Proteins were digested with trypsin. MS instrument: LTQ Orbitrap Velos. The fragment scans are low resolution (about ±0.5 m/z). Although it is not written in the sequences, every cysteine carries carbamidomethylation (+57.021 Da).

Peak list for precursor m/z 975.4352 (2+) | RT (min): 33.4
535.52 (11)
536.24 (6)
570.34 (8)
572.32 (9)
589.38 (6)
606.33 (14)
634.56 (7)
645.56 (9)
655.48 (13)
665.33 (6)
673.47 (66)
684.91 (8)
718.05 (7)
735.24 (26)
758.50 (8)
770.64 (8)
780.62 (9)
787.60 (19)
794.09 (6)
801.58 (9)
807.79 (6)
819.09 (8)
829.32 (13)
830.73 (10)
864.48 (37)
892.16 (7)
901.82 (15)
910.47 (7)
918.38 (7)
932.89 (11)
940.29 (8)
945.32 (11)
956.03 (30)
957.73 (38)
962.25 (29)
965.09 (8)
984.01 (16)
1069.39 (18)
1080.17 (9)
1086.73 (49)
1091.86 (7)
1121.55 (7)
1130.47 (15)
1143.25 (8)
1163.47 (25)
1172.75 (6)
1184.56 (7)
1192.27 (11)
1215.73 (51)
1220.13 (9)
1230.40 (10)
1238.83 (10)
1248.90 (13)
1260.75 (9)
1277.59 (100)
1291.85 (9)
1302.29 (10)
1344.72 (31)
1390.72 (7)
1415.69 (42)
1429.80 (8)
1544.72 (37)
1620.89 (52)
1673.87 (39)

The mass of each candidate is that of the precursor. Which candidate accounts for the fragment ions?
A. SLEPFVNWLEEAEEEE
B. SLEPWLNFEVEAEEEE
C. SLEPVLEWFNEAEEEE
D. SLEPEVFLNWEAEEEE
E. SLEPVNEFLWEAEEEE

A

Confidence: 99%
Annotated peaks: {"y4": 535.52, "y5-NH3": 589.38, "y5": 606.33, "a6": 645.56, "b6-H2O": 655.48, "b6": 673.47, "y6": 735.24, "b7-NH3": 770.64, "b7": 787.60, "y7": 864.48, "b9": 1086.73, "y9": 1163.47, "b10": 1215.73, "y10": 1277.59, "b11": 1344.72, "b12": 1415.69, "b13": 1544.72, "y13": 1620.89, "b14": 1673.87}